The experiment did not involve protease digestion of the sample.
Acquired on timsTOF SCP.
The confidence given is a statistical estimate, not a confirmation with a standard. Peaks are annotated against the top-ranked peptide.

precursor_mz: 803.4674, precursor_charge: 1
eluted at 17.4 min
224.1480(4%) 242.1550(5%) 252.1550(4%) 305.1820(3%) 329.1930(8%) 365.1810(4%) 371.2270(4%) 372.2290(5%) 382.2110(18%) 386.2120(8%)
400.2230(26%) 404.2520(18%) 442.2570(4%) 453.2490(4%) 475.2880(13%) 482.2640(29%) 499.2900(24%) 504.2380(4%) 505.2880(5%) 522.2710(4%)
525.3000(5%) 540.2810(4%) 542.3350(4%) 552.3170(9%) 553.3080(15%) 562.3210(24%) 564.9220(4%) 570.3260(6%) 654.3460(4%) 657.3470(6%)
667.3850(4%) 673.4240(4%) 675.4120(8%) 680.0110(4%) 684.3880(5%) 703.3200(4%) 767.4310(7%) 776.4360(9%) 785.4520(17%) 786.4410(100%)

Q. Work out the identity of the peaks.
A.
parent-NH3: 786.44
b5-NH3: 482.26
b4: 400.22
y6: 562.32
b5: 499.29
b4-H2O: 382.21
y4: 404.25
parent-H2O: 785.45
b6-NH3: 553.31
y5: 475.29
b6-H2O: 552.32
y7: 675.41
b6: 570.33
b7: 657.35
b2: 242.16
a4: 372.23
a6: 542.34
internal LSAV: 371.23
y3: 305.18

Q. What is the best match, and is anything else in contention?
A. QLSAVASK
Reliability: high, 99%

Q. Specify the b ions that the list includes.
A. b2, b4, b5, b6 and b7.